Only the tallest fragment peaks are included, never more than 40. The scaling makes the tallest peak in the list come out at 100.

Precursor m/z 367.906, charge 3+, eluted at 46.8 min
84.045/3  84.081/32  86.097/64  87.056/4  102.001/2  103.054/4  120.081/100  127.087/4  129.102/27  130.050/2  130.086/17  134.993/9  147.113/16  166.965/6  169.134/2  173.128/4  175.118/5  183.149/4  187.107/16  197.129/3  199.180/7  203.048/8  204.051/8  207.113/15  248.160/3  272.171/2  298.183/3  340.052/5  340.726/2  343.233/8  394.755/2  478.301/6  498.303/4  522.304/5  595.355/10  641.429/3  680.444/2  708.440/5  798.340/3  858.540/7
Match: ILSFGIKPVK
Chance of being right: 90%
Calculated monoisotopic mass: 1100.6958 Da
Bond coverage: 4 of 9
Protein match: Uncharacterized protein (BG04_4782, A0A0B6AMF1)
Protein positions: 104-113
Protein's organism: Priestia megaterium
Neutral mass: 1100.696 Da
Assignments: [(84.081, "K-NH3 immonium"), (86.097, "L/I immonium"), (120.081, "F immonium"), (129.102, "y1-H2O+"), (130.086, "y1-NH3+"), (147.113, "y1+"), (169.134, "internal PV-CO"), (197.129, "internal PV"), (199.180, "a2+"), (343.233, "y3+"), (394.755, "y7++"), (478.301, "b9++"), (641.429, "y6+")]

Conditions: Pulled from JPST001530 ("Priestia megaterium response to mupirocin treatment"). In terms of species, the sample is from Priestia megaterium NBRC 15308 = ATCC 14581. Experimental condition: strain: NBRC 15308 (ATCC 14581). Protein digestion was performed with trypsin. Acquisition was done on Q Exactive.